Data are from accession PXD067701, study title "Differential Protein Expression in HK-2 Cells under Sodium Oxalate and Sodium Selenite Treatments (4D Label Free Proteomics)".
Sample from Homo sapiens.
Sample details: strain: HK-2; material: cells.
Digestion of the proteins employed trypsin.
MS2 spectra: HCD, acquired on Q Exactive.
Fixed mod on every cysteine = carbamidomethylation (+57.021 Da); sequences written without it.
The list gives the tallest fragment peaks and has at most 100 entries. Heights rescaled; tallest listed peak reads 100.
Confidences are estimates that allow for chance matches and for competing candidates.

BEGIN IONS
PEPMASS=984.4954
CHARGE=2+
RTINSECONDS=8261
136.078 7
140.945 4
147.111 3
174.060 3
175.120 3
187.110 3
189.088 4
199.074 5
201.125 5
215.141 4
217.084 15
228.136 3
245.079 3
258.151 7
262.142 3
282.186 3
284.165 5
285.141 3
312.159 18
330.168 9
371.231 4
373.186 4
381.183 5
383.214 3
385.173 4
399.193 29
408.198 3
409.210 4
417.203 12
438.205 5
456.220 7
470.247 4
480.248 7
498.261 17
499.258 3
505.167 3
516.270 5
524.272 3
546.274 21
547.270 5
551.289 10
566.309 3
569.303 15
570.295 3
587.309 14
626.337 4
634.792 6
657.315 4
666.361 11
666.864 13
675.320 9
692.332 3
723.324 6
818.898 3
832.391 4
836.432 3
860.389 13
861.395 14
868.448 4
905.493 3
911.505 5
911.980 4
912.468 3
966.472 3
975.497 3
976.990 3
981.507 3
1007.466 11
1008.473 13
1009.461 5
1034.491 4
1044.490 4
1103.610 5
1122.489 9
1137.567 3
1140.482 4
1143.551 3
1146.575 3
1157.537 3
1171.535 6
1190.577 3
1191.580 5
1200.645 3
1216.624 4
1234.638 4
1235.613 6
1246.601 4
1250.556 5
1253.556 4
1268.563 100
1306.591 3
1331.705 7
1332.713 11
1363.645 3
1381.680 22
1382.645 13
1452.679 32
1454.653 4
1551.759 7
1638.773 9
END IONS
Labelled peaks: 147.111 (y1); 262.142 (y2); 409.210 (y3); 546.274 (y4); 675.320 (y5); 861.395 (y6); 1008.473 (y7); 1171.535 (y8); 1268.563 (y9); 634.792 (y9 2+); 1381.680 (y10); 1452.679 (y11); 1551.759 (y12); 1638.773 (y13); 217.084 (b2); 330.168 (b3); 417.203 (b4); 516.270 (b5); 587.309 (b6); 657.315 (y5-H2O); 1250.556 (y9-H2O); 1363.645 (y10-H2O); 199.074 (b2-H2O); 312.159 (b3-H2O); 399.193 (b4-H2O); 498.261 (b5-H2O); 569.303 (b6-H2O); 189.088 (a2); 975.497 (p-H2O 2+); 187.110 (internal SV); 201.125 (internal LS); 215.141 (internal TL); 371.231 (internal LSVA); 408.198 (internal PYF); 723.324 (internal PYFWE); 136.078 (imm(Y))
Matches:
1. DTLSVALPYFWEHFDK [99%]
Monoisotopic mass: 1966.9465 Da | Mass error: +15.1 ppm | Share of listed intensity explained: 58% | Cleavages seen: 14 of 15 | Protein: Elongation factor 1-gamma (EEF1G, P26641) | Organism: Homo sapiens | Observed mass: 1966.976 Da | Order not fixed by the main ion series: D1-T2